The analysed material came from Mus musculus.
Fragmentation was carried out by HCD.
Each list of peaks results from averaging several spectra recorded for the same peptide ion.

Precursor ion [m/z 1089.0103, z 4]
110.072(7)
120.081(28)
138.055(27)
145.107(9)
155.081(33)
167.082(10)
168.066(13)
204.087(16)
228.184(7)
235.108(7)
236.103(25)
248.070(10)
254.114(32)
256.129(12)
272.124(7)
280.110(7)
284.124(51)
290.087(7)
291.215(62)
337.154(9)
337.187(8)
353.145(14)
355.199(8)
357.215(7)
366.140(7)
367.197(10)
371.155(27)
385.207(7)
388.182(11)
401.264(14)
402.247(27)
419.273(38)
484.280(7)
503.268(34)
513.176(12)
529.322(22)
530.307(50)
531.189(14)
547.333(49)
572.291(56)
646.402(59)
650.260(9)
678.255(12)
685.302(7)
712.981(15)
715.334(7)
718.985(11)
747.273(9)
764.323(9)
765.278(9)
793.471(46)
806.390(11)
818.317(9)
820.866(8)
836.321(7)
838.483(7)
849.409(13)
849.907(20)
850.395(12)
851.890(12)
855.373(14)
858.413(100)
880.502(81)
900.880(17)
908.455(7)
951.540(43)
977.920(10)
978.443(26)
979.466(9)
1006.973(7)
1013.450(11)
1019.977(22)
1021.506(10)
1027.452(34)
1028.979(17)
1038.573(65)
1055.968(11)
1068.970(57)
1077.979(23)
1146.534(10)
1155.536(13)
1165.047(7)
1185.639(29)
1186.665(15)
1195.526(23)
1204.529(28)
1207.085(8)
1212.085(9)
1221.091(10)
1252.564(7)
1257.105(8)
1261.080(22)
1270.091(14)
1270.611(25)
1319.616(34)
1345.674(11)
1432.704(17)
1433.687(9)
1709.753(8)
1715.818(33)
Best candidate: [iTRAQ4plex]-SRDSPTGSSGS[Phospho]FHLC[Carbamidomethyl]PGVTPSSIVPGESC[Carbamidomethyl]FSASFVQQK[iTRAQ4plex] (prob. 35%); [iTRAQ4plex]-SRDS[Phospho]PTGSSGSFHLC[Carbamidomethyl]PGVTPSSIVPGESC[Carbamidomethyl]FSASFVQQK[iTRAQ4plex] (prob. 30%); [iTRAQ4plex]-SRDSPTGSS[Phospho]GSFHLC[Carbamidomethyl]PGVTPSSIVPGESC[Carbamidomethyl]FSASFVQQK[iTRAQ4plex] (prob. 15%); [iTRAQ4plex]-SRDSPTGS[Phospho]SGSFHLC[Carbamidomethyl]PGVTPSSIVPGESC[Carbamidomethyl]FSASFVQQK[iTRAQ4plex] (prob. 10%)
Protein: Serine/arginine repetitive matrix protein 2 (Srrm2, Q8BTI8); Protein's organism: Mus musculus
Fragment annotation, taking the likeliest candidate:
- imm(H), 110.072
- imm(F), 120.081
- tag ion, 145.107
- PG internal, 155.081
- FS internal, 235.108
- SC[Carbamidomethyl] internal, 248.070
- PSS-18 internal, 254.114
- PTG internal, 256.129
- PSS internal, 272.124
- PGE internal, 284.124
- y1, 291.215
- PGVT internal, 355.199
- PGES internal, 371.155
- VTPS internal, 385.207
- y2-18, 401.264
- y2-17, 402.247
- y2, 419.273
- PSSIV internal, 484.280
- b3, 503.268
- y3-18, 529.322
- y3-17, 530.307
- PGESC[Carbamidomethyl] internal, 531.189
- y3, 547.333
- b4-18, 572.291
- y4, 646.402
- PGESC[Carbamidomethyl]F internal, 678.255
- b18^3, 685.302
- b13-98^2, 715.334
- b19^3, 718.985
- b13^2, 764.323
- y5, 793.471
- b14^2, 820.866
- y14-18^2, 849.409
- y14-17^2, 849.907
- y14-17^2 M+1, 850.395
- b15-98^2, 851.890
- y14^2, 858.413
- y6, 880.502
- b15^2, 900.880
- y7, 951.540
- b17^2, 977.920
- b18^2, 1027.452
- b19-98^2, 1028.979
- y8, 1038.573
- b19-18^2, 1068.970
- b19^2, 1077.979
- y9, 1185.639
- b22-18^2, 1204.529
- b23-98^2, 1221.091
- b23-18^2, 1261.080
- b24-98^2, 1270.611
- b24^2, 1319.616
- y10, 1345.674
- y11, 1432.704
- y11 M+1, 1433.687
- y14, 1715.818